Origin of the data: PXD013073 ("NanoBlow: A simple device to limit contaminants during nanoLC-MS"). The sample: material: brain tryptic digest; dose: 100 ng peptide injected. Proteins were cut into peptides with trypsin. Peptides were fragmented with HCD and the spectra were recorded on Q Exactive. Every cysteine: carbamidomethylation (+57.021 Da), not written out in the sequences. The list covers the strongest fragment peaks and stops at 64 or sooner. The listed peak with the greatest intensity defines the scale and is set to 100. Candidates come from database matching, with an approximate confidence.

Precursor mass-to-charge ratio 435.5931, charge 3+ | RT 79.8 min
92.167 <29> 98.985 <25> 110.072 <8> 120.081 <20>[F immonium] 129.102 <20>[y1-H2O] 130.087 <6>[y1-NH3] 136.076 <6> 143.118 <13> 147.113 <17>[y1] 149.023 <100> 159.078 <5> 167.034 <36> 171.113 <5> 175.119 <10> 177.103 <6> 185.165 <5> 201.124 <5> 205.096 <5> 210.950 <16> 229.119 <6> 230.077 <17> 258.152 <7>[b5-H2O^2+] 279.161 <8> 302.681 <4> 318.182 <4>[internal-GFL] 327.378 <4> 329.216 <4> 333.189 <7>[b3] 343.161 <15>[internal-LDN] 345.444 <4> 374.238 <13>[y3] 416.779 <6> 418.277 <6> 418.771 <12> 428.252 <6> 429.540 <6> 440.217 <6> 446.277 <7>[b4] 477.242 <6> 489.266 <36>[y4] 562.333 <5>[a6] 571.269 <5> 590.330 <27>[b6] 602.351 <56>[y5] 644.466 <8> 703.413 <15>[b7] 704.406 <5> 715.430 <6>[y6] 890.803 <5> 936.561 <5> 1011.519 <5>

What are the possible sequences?
  KGFLSGLLDNIK (prob. 99%)

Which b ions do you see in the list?
b3, b4, b6 and b7.

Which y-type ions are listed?
y1, y3, y4, y5 and y6.